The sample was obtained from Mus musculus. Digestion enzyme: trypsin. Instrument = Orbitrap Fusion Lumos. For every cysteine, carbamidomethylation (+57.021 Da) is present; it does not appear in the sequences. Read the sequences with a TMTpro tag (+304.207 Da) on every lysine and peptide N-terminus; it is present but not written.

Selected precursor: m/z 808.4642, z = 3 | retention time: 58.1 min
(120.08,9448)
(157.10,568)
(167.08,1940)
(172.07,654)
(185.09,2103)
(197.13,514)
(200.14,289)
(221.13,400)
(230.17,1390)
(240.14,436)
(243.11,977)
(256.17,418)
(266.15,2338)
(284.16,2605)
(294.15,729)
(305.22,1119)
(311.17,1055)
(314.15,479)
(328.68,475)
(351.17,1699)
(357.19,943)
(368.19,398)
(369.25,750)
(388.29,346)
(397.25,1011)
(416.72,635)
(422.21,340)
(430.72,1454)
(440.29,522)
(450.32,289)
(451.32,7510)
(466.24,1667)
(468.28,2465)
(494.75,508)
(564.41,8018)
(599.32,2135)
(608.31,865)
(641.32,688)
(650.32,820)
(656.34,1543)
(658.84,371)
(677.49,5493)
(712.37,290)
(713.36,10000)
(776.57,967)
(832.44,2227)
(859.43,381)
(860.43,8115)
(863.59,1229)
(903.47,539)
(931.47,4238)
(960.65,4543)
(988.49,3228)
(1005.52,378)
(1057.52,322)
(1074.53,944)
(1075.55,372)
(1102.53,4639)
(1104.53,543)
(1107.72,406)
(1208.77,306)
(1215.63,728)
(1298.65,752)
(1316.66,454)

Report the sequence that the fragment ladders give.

A precursor at m/z 808.4642 with charge 3+ means a neutral mass of 2422.371 Da.

Series: y; read from: C-terminus; start: water plus a proton (19.018):
y1 451.32: +432.30 = K(+304.21)
y2 564.41: +113.09 = L/I
y3 677.49: +113.08 = L/I
y4 776.57: +99.08 = V
y5 863.59: +87.02 = S
y6 960.65: +97.06 = P
y7 1107.72: +147.07 = F
y8 1208.77: +101.05 = T
Step from the final y ion to the whole peptide (MH+): 1214.61 = a gap of unknown composition

b ladder (N-terminus first), start = proton (1.007):
b1 468.28: +467.27 = Y with the terminal +304.21
b2 599.32: +131.04 = M
b3 656.34: +57.02 = G
b4 713.36: +57.02 = G
b5 860.43: +147.07 = F
b6 931.47: +71.04 = A
b7 988.49: +57.02 = G
b8 1102.53: +114.04 = N
b9 1215.63: +113.10 = L/I
b10 1316.66: +101.03 = T

Peptide matched to the spectrum: YMGGFAGNITFPSVILK, computed mass 2422.358 Da. The ladders do not distinguish L from I.

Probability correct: 99%
Peaks accounted for: 451.32 is y(1) | 564.41 is y(2) | 677.49 is y(3) | 776.57 is y(4) | 863.59 is y(5) | 960.65 is y(6) | 1107.72 is y(7) | 1208.77 is y(8) | 468.28 is b(1) | 599.32 is b(2) | 656.34 is b(3) | 713.36 is b(4) | 860.43 is b(5) | 931.47 is b(6) | 988.49 is b(7) | 1102.53 is b(8) | 1215.63 is b(9) | 1316.66 is b(10) | 1298.65 is b(10)-H2O | 440.29 is a(1) | 832.44 is a(5) | 903.47 is a(6) | 1074.53 is a(8) | 157.10 is int(PS-CO) | 167.08 is int(PS-H2O) | 172.07 is int(GN) | 185.09 is int(PS) | 243.11 is int(AGN) | 266.15 is int(PSV-H2O) | 284.16 is int(PSV) | 397.25 is int(PSVI) | 120.08 is immonium F | 305.22 is intact tag